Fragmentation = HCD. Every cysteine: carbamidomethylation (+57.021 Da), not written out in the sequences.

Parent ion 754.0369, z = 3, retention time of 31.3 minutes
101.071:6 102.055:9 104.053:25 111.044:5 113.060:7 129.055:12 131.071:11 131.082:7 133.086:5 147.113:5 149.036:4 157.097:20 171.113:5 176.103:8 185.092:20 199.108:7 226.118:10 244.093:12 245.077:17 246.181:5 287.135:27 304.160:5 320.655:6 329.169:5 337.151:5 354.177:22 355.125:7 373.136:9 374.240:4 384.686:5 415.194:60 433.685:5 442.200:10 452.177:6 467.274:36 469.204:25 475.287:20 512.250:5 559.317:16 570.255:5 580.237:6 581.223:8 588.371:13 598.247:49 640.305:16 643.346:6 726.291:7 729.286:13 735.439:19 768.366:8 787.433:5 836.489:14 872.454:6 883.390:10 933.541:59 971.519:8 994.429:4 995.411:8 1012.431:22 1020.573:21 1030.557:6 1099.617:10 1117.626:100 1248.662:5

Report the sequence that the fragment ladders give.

With m/z 754.0369 and charge 3+, the precursor has a neutral mass of 2259.089 Da.

For the y series, read from the C-terminus and start from water plus a proton (19.018):
y1 147.113: +128.095 = K
y2 246.181: +99.068 = V
y3 374.240: +128.059 = Q
y4 475.287: +101.047 = T
y5 588.371: +113.084 = L/I
y6 735.439: +147.068 = F
y7 836.489: +101.050 = T
y8 933.541: +97.052 = P
y9 1020.573: +87.032 = S
y10 1117.626: +97.053 = P
y11 1248.662: +131.036 = M
Last y ion to MH+: 1011.43 = an unassigned stretch

Beginning at a proton (1.007), read the b ions from the N-terminus:
b(n) 287.135: +286.128 = an unassigned stretch
b(n) 415.194: +128.059 = Q
b(n) 512.250: +97.056 = P
b(n) 640.305: +128.055 = Q
b(n) 768.366: +128.061 = Q
b(n) 883.390: +115.024 = D
b(n) 1012.431: +129.041 = E

These singly charged ions give only part of the sequence: [286.128 Da]QPQQDEMPSPTFLTQVK. L is written for L/I.

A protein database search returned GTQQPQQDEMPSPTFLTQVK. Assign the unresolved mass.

286.128 = GTQ (calculated 286.128)
The peptide's calculated mass is 2259.084 Da.

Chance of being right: 0.99
Peaks accounted for:
y10: 1117.626
b4: 415.194
y8: 933.541
int PQQDE: 598.247
y8 2+: 467.274
b3: 287.135
int PQQD: 469.204
M immonium: 104.053
b9: 1012.431
int QQP: 354.177
y9: 1020.573
int PS: 185.092
int PS-CO: 157.097
y4: 475.287
y6: 735.439
int DE: 245.077
b6: 640.305
y10 2+: 559.317
y7: 836.489
y5: 588.371
int PQQDEM: 729.286
int QD: 244.093
int QP: 226.118
y10-H2O: 1099.617
b8: 883.390
int QDE: 373.136
E immonium: 102.055
b7: 768.366
b9-NH3: 995.411
a2: 131.082
int QDE-H2O: 355.125
int PT: 199.108
Q immonium: 101.071
int PSPTFL: 643.346
int PT-CO: 171.113
y11: 1248.662
y2: 246.181
y1: 147.113
b5: 512.250
b9-H2O: 994.429
y3: 374.240